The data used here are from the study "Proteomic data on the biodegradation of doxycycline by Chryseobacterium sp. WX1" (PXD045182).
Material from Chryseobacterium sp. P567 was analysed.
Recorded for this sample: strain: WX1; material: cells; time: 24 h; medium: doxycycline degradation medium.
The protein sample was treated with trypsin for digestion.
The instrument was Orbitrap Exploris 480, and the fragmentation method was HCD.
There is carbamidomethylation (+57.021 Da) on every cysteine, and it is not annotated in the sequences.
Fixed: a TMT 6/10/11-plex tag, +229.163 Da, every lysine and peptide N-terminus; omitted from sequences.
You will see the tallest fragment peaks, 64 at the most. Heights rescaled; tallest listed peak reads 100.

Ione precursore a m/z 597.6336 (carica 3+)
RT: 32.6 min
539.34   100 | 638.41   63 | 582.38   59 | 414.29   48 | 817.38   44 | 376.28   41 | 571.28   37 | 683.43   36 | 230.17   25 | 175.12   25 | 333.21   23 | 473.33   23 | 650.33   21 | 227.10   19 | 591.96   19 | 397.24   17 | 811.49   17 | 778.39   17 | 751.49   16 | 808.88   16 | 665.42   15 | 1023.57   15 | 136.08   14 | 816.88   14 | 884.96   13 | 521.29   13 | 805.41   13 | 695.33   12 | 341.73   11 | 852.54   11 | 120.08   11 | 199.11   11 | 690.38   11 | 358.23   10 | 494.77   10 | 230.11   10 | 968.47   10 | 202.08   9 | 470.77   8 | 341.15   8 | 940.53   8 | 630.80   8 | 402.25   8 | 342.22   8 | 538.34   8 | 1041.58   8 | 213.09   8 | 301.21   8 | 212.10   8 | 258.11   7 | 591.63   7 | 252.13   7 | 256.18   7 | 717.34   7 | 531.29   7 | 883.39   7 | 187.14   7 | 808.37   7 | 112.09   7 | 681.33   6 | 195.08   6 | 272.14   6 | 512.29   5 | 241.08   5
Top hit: QYEAGIAFEEINR, carrying a sodium ion in place of a proton (+21.982 Da) at an undetermined site (90%)
Assignments:
- R-NH3 immonium, 112.09
- F immonium, 120.08
- Y immonium, 136.08
- y1, 175.12
- cleaved tag, 230.17
- y2-NH3, 272.14
- b1, 358.23
- y3, 402.25
- b2, 521.29
- y4, 531.29
- y10++, 571.28
- prec-H2O+++, 591.63
- prec-NH3+++, 591.96
- b3, 650.33
- y12++, 717.34
- b5, 778.39
- y7-NH3, 883.39